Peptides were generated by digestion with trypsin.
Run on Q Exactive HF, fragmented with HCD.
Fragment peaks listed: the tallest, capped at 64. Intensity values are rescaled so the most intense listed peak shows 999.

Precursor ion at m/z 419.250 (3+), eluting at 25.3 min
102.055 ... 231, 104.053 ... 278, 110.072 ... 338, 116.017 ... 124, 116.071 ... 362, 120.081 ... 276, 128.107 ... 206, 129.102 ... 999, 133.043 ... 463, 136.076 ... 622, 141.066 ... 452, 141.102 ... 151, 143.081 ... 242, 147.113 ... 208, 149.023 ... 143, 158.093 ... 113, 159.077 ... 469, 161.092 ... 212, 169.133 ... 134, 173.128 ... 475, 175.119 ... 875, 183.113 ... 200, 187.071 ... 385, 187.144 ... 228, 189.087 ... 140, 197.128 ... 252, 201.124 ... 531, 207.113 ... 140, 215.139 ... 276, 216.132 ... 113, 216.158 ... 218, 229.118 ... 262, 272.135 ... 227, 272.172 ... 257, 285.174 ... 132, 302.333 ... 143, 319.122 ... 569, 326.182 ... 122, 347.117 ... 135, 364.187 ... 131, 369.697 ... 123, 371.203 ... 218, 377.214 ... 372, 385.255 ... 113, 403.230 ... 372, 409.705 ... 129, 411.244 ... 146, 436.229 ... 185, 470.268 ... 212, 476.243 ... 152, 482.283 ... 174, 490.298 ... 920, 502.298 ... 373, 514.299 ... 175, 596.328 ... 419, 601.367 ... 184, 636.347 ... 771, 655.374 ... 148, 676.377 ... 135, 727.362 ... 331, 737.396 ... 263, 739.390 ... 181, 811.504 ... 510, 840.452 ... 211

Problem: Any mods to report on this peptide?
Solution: Modifications to report: none.

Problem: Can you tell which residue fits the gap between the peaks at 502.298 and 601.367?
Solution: A residue mass of 99.068, that of valine (V), matches the observed gap of 99.069.

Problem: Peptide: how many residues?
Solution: 12 residues long.

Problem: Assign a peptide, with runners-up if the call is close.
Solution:
1. STGAKPIVVLDR 99%

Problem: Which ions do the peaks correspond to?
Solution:
ion	m/z
y1-NH3+	158.093
a2+	161.092
y1+	175.119
b2+	189.087
y2-H2O+	272.135
y3+	403.230
y4+	502.298
y5+	601.367
b7+	655.374
y7+	811.504

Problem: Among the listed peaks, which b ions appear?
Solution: b2 and b7.

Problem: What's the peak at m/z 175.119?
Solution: The peak at m/z 175.119 is the ion y1+, which here means the last residue (R), charge 1+.